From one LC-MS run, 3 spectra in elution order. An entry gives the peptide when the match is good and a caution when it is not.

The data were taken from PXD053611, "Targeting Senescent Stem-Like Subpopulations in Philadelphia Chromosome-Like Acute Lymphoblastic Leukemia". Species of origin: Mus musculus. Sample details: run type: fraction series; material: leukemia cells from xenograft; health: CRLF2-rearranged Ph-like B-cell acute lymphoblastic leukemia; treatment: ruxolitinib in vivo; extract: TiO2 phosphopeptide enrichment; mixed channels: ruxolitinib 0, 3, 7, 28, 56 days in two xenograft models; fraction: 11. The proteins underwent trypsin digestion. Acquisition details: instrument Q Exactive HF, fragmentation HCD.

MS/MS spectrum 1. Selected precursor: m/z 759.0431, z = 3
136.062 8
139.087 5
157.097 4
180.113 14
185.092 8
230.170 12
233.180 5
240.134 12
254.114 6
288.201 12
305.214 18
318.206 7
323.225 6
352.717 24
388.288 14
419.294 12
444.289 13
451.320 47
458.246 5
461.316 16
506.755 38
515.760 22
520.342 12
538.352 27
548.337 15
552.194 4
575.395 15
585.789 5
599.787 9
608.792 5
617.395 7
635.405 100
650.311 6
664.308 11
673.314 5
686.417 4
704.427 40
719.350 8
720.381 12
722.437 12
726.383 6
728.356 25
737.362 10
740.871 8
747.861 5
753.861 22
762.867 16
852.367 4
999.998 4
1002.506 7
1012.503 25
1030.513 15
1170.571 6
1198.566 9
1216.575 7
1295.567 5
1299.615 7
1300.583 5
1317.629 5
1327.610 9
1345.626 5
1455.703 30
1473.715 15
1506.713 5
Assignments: no assignments
Interpretation: not identified
Measured neutral mass: 2274.107 Da

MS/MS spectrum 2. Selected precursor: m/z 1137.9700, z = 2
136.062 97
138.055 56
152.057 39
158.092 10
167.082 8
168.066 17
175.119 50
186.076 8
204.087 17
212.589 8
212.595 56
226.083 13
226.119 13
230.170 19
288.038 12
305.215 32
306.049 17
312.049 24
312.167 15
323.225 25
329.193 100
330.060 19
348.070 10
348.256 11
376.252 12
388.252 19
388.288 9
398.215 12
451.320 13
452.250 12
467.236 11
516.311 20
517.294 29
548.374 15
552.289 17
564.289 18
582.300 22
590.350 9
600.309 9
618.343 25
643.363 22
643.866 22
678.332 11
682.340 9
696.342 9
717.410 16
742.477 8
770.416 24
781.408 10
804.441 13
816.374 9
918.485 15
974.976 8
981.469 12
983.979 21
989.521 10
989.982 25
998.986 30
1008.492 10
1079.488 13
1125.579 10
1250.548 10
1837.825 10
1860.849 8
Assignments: 158.09 is y1-NH3, 175.12 is y1, 305.22 is tag ion, 312.17 is y3-NH3, 329.19 is y3, 398.22 is y4-H3PO4, 452.25 is b1, 517.29 is b2-CH4SO, 582.30 is y6-H3PO4, 618.34 is b3-CH4SO, 682.34 is b3, 696.34 is y7-H3PO4, 717.41 is b4-CH4SO, 781.41 is b4
Interpretation: (+304.21)-M(+15.99)ETVS(+79.97)NASSSSNPSS(+79.97)PGR (45%); (+304.21)-M(+15.99)ETVSNAS(+79.97)SSSNPSS(+79.97)PGR (15%); (+304.21)-M(+15.99)ETVSNASS(+79.97)SSNPSS(+79.97)PGR (10%); (+304.21)-M(+15.99)ETVSNASSSS(+79.97)NPSS(+79.97)PGR (10%)
Positional isomers that this scan does not fully resolve.
Measured neutral mass: 2273.925 Da

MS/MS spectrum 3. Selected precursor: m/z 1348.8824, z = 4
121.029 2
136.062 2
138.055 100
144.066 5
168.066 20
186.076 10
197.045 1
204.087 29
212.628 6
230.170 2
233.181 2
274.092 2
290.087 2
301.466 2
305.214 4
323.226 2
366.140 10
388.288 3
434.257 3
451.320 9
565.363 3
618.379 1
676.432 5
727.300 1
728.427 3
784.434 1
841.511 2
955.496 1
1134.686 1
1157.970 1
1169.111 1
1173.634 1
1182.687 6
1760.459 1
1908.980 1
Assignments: no assignments
Interpretation: no reliable match
Measured neutral mass: 5391.500 Da